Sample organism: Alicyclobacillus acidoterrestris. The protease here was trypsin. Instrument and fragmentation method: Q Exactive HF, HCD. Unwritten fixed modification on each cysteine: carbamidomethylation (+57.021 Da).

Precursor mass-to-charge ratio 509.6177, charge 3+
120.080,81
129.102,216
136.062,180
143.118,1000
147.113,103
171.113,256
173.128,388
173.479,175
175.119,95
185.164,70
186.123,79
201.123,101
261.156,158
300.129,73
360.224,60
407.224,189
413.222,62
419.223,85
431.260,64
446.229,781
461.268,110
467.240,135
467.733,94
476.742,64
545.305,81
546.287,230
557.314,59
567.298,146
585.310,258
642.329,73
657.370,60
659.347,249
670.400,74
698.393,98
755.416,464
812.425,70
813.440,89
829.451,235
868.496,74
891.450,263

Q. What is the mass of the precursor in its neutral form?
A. (m/z − 1.00728) × 3 = 1525.831 Da.

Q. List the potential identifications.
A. NVRQSLGLNNAVNK (0.99)

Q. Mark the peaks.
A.
| m/z | ion |
|---|---|
| 129.102 | y1-18 |
| 147.113 | y1 |
| 186.123 | a2 |
| 261.156 | y2 |
| 300.129 | internal-NNA |
| 360.224 | y3 |
| 431.260 | y4 |
| 545.305 | y5 |
| 557.314 | a5 |
| 567.298 | b5-18 |
| 585.310 | b5 |
| 657.370 | y12^2 |
| 659.347 | y6 |
| 670.400 | a6 |
| 698.393 | b6 |
| 755.416 | b7 |
| 812.425 | y8-17 |
| 829.451 | y8 |
| 868.496 | b8 |

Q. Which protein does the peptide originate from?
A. AIPR family protein (K1I37_00380, T0D786), residues 232 to 245.

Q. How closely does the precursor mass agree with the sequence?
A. m/z calculated: 509.6181. Resulting error: -0.8 ppm.

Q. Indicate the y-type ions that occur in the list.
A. y1, y2, y3, y4, y5, y6, y8 and y12.

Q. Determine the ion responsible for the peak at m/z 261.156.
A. The ion at m/z 261.156 is y2, corresponding to the last 2 residues (NK), charge 1+.